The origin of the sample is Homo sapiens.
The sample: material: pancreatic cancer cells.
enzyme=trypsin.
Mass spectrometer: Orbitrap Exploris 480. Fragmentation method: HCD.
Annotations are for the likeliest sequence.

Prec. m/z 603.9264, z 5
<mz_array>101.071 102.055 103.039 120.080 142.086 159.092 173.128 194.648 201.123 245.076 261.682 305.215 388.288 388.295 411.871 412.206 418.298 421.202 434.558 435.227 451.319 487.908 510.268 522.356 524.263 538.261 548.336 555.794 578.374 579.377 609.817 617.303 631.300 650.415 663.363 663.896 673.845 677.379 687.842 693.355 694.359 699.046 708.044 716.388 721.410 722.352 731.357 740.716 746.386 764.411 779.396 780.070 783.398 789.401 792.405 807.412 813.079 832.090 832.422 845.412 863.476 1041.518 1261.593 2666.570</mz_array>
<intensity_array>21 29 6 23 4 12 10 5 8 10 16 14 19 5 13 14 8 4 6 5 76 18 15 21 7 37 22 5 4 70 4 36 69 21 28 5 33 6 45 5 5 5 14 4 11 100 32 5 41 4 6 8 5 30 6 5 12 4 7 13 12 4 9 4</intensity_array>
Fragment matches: y1 +K[TMTpro] 451.32, y2 +A 522.36, y2++ 261.68, y3 +G 579.38, y4 +A 650.42, y7++ +K[TMTpro]DE 663.90, y8++ +D 721.41, b5++ 538.26, b6 +W 1261.59, b6++ 631.30, b7++ +I 687.84, b8++ +S 731.36, b10++ +ID 845.41, b11+++ +K[TMTpro] 708.04, b12+++ +D 746.39, b13+++ +E 789.40, b14+++ +A 813.08, b15+++ +G 832.09, b8-H2O++ 722.35, internal-IS-CO 173.13, internal-IS 201.12, internal-DE 245.08, internal-DK[TMTpro] 548.34, internal-DK[TMTpro]D 663.36, internal-K[TMTpro]DE 677.38, internal-DK[TMTpro]DE 792.41, imm E 102.06, imm W 159.09, whole tag 305.22, b15+++ 13C 832.42
Putative peptide: [TMTpro]-ERLY[Phospho]EWISIDK[TMTpro]DEAGAK[TMTpro], 0.99
Modified residues: a TMTpro tag on the N-terminus, phosphorylation on Y4, a TMTpro tag on K11 and a TMTpro tag on K17
Formula: C114[13C]21H215N26[15N]6O42P
Error: +0.7 ppm
Explained intensity: 71%
Backbone bonds with an ion: 12 of 16
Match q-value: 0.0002
Organism: Homo sapiens
Measured neutral mass: 3014.596 Da
Residues whose order the peaks leave open: E1-E5